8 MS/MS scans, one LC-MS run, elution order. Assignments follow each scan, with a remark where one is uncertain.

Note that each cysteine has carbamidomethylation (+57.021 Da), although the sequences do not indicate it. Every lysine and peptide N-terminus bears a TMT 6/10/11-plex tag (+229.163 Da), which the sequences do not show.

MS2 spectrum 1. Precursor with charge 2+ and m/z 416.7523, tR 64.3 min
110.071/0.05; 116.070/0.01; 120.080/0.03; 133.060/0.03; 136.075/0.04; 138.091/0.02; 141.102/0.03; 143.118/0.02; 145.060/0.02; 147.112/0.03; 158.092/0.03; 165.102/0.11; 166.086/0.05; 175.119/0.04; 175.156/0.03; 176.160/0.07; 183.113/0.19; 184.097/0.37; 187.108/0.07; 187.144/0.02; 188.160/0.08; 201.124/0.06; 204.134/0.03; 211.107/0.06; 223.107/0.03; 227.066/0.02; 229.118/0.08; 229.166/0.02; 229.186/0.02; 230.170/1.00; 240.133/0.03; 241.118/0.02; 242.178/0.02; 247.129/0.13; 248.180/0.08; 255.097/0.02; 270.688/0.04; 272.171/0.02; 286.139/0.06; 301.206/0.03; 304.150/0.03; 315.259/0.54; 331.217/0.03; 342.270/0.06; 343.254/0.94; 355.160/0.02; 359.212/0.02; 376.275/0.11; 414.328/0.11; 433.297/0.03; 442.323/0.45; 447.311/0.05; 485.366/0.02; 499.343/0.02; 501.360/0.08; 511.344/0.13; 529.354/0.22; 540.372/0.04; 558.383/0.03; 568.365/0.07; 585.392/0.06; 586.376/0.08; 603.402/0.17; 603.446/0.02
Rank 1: unassigned
Neutral mass: 831.490 Da

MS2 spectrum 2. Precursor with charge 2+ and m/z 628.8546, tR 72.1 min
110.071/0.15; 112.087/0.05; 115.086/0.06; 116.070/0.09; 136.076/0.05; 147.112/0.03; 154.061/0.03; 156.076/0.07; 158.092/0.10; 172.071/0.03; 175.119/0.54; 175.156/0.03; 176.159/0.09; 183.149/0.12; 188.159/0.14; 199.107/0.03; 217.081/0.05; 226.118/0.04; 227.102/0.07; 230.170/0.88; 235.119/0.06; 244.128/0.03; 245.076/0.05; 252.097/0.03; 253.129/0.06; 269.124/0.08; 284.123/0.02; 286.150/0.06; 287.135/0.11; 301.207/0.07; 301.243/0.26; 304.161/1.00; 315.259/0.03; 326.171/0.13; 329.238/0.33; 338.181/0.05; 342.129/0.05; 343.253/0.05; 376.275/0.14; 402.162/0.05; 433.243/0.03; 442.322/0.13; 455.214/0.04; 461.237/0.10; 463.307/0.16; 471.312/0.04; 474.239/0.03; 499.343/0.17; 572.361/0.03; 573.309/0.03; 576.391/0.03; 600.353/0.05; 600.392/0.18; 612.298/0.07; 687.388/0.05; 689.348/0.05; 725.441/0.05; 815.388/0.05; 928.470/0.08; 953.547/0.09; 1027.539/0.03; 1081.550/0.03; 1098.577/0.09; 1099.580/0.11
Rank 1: none found
Neutral mass: 1255.695 Da

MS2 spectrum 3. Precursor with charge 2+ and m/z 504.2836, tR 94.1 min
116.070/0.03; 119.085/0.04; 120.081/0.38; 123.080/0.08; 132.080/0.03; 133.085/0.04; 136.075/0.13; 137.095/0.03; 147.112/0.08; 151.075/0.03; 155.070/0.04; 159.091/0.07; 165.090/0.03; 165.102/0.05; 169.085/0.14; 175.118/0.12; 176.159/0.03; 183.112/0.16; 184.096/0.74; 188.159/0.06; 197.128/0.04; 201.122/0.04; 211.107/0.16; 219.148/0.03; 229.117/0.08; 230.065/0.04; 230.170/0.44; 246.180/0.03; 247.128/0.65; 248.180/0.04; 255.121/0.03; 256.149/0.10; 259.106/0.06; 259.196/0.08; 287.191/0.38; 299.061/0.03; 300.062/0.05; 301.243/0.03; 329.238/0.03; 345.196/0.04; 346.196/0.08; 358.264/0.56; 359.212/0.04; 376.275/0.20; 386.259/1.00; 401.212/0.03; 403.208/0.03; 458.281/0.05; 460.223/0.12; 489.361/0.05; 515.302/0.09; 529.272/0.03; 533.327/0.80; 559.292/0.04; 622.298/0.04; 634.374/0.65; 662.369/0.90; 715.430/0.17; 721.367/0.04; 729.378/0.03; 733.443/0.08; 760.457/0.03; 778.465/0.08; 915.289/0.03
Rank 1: unassigned
Neutral mass: 1006.553 Da

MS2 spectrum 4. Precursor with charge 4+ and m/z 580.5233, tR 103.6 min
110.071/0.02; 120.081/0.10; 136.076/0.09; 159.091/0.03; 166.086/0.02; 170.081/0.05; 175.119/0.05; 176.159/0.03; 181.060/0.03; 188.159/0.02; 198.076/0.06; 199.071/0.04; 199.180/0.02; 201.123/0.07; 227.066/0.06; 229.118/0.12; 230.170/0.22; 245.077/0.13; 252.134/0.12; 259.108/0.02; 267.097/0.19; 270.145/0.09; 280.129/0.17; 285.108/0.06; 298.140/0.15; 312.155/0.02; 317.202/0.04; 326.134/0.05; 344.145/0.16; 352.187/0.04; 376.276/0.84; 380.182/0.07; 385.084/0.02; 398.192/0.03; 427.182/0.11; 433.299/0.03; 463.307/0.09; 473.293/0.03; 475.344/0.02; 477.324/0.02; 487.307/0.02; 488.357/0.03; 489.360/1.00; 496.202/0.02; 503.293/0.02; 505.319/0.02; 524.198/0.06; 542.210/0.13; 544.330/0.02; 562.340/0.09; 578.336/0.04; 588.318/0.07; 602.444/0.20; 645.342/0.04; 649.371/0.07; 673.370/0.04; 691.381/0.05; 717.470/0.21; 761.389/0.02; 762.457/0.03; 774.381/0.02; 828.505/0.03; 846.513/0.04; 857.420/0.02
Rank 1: none found
Neutral mass: 2318.064 Da

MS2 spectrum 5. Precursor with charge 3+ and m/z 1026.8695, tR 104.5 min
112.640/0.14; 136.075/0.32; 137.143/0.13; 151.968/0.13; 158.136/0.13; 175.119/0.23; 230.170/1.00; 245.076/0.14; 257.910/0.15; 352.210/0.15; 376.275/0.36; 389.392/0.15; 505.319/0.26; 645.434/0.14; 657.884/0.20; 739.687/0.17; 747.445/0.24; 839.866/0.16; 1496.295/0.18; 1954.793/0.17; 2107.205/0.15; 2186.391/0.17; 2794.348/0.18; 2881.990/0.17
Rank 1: unidentified
Neutral mass: 3077.587 Da

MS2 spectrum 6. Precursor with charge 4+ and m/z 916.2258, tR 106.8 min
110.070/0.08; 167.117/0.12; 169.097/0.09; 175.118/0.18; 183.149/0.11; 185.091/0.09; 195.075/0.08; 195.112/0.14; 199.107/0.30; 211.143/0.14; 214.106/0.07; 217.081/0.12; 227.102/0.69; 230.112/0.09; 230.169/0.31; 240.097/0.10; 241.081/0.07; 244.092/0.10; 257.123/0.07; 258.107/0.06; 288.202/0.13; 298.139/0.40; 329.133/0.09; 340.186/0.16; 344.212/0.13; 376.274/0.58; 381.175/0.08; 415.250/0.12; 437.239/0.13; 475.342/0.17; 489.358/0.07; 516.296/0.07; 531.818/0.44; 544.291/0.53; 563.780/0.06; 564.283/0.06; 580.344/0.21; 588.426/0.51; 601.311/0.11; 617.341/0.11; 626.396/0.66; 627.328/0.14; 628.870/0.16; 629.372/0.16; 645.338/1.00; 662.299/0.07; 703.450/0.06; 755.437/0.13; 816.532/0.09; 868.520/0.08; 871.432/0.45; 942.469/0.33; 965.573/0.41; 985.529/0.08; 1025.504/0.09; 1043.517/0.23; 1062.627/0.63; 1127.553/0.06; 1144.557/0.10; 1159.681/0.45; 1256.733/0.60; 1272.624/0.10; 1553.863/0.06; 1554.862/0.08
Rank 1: no peptide assigned
Neutral mass: 3660.874 Da

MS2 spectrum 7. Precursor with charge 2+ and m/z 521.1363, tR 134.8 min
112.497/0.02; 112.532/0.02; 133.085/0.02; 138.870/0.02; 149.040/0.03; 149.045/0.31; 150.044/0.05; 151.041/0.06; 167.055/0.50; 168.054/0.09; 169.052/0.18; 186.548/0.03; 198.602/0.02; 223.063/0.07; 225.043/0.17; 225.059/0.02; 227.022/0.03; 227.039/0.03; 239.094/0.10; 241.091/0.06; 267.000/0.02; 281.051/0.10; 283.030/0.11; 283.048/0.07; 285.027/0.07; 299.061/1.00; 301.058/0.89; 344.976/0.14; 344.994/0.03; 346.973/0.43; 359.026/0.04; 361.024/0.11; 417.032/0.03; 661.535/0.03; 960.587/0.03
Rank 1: not identified
Neutral mass: 1040.258 Da

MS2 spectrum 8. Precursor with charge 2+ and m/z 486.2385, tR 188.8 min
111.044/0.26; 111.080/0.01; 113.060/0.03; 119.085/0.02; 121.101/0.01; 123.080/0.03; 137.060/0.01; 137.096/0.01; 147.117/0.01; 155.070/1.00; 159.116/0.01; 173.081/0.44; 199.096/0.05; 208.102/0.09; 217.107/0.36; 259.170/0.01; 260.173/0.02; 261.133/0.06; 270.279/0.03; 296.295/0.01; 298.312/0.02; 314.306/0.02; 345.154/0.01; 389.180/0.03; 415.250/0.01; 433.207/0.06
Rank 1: unassigned
Neutral mass: 970.462 Da

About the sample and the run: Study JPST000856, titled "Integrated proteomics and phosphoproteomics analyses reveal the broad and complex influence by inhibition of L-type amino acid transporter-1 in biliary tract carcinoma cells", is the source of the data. The analysed material came from Homo sapiens. Four biliary tract cancer cell lines were treated with the LAT1-specific inhibitor JPH203 to examine changes in protein expression and phosphorylation signalling. Treated and control samples of each cell line were labelled with tandem mass tags and analysed as whole proteome and as IMAC-enriched phosphoproteome, each labelled set split into several fractions. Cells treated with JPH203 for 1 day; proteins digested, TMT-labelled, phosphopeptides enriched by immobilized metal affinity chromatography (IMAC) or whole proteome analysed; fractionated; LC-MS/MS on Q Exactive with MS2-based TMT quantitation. Cleaved with trypsin. The peptides were measured on Q Exactive.